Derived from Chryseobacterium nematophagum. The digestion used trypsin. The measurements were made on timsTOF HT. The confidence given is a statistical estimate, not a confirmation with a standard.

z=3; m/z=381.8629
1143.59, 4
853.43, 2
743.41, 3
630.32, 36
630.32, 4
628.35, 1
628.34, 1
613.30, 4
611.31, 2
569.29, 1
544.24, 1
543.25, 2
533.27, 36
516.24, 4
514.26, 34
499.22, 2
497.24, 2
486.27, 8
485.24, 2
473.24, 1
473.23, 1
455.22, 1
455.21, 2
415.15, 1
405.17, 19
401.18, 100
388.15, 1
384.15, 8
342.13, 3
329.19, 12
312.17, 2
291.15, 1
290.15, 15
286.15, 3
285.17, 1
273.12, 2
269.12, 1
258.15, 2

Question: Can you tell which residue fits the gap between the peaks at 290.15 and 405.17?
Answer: The spacing comes out at 115.02. That corresponds to asparagine (N) with deamidation, residue mass 115.03.

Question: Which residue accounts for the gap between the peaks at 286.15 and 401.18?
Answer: Observed difference: 115.03. Matching residue: aspartate (D). Residue mass: 115.03.

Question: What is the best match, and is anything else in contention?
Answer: REDLPKN[+0.9840]DR
Confidence: near certain
Could also be: none in contention

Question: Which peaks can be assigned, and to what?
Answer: 401.18 -> b3 | 630.32 -> y5 | 533.27 -> y4 | 514.26 -> b4 | 405.17 -> y3 | 290.15 -> y2 | 384.15 -> b3-NH3 | 486.27 -> a4 | 516.24 -> y4-NH3 | 613.30 -> y5-NH3 | 743.41 -> y6 | 286.15 -> b2 | 611.31 -> b5 | 258.15 -> a2 | 497.24 -> b4-NH3 | 273.12 -> y2-NH3 | 485.24 -> b8++ | 388.15 -> y3-NH3 | 269.12 -> b2-NH3

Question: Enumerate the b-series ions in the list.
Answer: b2, b3, b4, b5 and b8.